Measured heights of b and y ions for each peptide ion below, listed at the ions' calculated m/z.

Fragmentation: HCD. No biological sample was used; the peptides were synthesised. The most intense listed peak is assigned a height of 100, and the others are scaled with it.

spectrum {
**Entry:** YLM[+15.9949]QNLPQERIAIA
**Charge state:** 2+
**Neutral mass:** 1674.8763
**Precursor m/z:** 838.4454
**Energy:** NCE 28
m/e       Abund     Annotation
-----------------------------
203.14    5         y2
277.15    8         b2
424.19    8         b3
543.36    7         y5
552.25    4         b4
645.32    12        b10++
666.29    9         b5
701.86    8         b11++
737.38    23        b12++
779.38    18        b6
793.92    10        b13++
800.46    3         y7
897.52    100       y8
1010.60   15        y9
1124.64   14        y10
1252.70   9         y11
1289.63   3         b10
1399.74   6         y12
1473.75   3         b12
}

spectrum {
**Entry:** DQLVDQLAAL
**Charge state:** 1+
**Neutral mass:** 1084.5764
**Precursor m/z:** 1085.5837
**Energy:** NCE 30
m/e       Abund     Annotation
-----------------------------
244.09    93        b2
357.18    100       b3
456.25    40        b4
571.27    15        b5
699.33    15        b6
812.41    24        b7
883.45    8         b8
}

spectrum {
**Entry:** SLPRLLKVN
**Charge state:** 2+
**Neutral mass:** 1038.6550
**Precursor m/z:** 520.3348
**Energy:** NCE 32
m/e       Abund     Annotation
-----------------------------
133.06    41        y1
201.12    22        b2
232.13    27        y2
360.22    11        y3
404.77    2         b7++
420.28    42        y7++
454.31    74        b8++
476.82    3         y8++
567.36    6         b5
586.39    2         y5
680.45    33        b6
742.49    2         y6
808.54    100       b7
839.55    60        y7
907.61    14        b8
}

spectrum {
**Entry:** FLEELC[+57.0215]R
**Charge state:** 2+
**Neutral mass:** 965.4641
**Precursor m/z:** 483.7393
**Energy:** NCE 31
m/e       Abund     Annotation
-----------------------------
175.12    5         y1
261.16    13        b2
335.15    6         y2
390.20    1         b3
448.23    12        y3
577.28    24        y4
706.32    100       y5
819.40    20        y6
}

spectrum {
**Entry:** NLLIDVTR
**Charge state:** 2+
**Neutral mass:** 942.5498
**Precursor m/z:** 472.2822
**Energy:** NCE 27
m/e       Abund     Annotation
-----------------------------
175.12    2         y1
228.13    35        b2
276.17    2         y2
341.22    25        b3
358.72    1         y6++
375.24    10        y3
490.26    30        y4
603.35    74        y5
716.43    100       y6
829.51    1         y7
}

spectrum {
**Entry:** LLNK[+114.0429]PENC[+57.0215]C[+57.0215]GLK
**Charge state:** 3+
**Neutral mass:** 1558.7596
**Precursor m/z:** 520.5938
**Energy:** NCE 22
m/e       Abund     Annotation
-----------------------------
147.11    3         y1
227.18    20        b2
292.18    2         b4++
317.22    1         y3
341.22    3         b3
376.16    2         y6++
405.23    2         b6++
462.25    1         b7++
477.25    4         y4
489.21    24        y8++
583.36    7         b4
610.28    18        y9++
637.28    6         y5
667.30    100       y10++
723.85    29        y11++
751.32    9         y6
809.45    1         b6
880.37    3         y7
977.42    35        y8
}

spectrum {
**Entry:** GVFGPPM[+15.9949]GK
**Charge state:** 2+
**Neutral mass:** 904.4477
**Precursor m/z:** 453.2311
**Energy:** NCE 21
m/e       Abund     Annotation
-----------------------------
157.10    15        b2
204.13    2         y2
273.14    16        y5++
304.17    11        b3
361.19    12        b4
375.19    100       y7++
448.22    3         y4
545.28    43        y5
602.30    53        y6
749.37    45        y7
}

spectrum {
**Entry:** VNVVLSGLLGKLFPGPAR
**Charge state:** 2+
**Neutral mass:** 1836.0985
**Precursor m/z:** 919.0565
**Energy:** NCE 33
m/e       Abund     Annotation
-----------------------------
175.12    24        y1
214.12    74        b2
246.16    5         y2
313.19    100       b3
400.23    9         y4
412.26    21        b4
497.28    51        y5
613.37    5         y12++
644.35    28        y6
656.89    12        y13++
669.39    9         b7
713.43    11        y14++
757.44    22        y7
762.97    20        y15++
782.48    10        b8
812.50    10        y16++
869.52    20        y17++
885.53    8         y8
942.55    61        y9
1055.64   39        y10
1168.72   11        y11
1193.76   5         b12
1225.74   37        y12
1312.77   83        y13
1425.86   57        y14
1524.93   19        y15
1623.99   4         y16
}

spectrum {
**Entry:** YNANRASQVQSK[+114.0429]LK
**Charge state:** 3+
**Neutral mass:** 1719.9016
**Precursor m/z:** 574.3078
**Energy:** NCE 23
m/e       Abund     Annotation
-----------------------------
147.11    5         y1
260.20    3         y2
278.11    25        b2
349.15    3         b3
408.75    7         y6++
453.21    15        b8++
502.33    4         y3
502.75    14        b9++
516.30    3         y8++
566.78    8         b10++
589.37    22        y4
686.89    16        y11++
717.43    32        y5
722.40    100       y12++
779.43    44        y13++
787.91    3         b13++
816.49    15        y6
905.42    10        b8
1004.49   5         b9
}

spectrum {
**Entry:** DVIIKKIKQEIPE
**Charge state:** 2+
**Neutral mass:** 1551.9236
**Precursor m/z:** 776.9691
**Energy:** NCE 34
m/e       Abund     Annotation
-----------------------------
148.06    4         y1
215.10    23        b2
245.11    100       y2
328.19    26        b3
358.20    3         y3
441.27    4         b4
598.37    6         b10++
654.92    12        b11++
697.46    5         b6
743.39    1         y6
810.54    6         b7
984.57    2         y8
1066.70   2         b9
1112.67   2         y9
1195.74   3         b10
1308.82   7         b11
}

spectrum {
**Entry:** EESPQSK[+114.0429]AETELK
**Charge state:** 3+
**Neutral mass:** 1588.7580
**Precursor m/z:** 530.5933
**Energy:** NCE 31
m/e       Abund     Annotation
-----------------------------
147.11    25        y1
259.09    10        b2
260.20    27        y2
389.24    6         y3
466.76    19        y7++
490.29    31        y4
510.27    31        y8++
574.30    4         y9++
619.33    35        y5
622.83    100       y10++
666.34    38        y11++
690.37    77        y6
722.33    2         b12++
932.50    3         y7
1019.54   15        y8
1147.60   3         y9
}

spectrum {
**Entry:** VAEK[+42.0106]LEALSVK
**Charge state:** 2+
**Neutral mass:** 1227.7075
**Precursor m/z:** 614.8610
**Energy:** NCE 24
m/e       Abund     Annotation
-----------------------------
147.11    16        y1
171.11    46        b2
246.18    9         y2
300.16    25        b3
333.21    41        y3
446.30    15        y4
465.29    12        y8++
470.26    33        b4
517.33    32        y5
529.81    100       y9++
565.33    65        y10++
583.34    20        b5
646.38    71        y6
712.39    10        b6
759.46    94        y7
783.42    12        b7
896.51    16        b8
929.57    48        y8
983.54    3         b9
1058.61   64        y9
1129.65   17        y10
}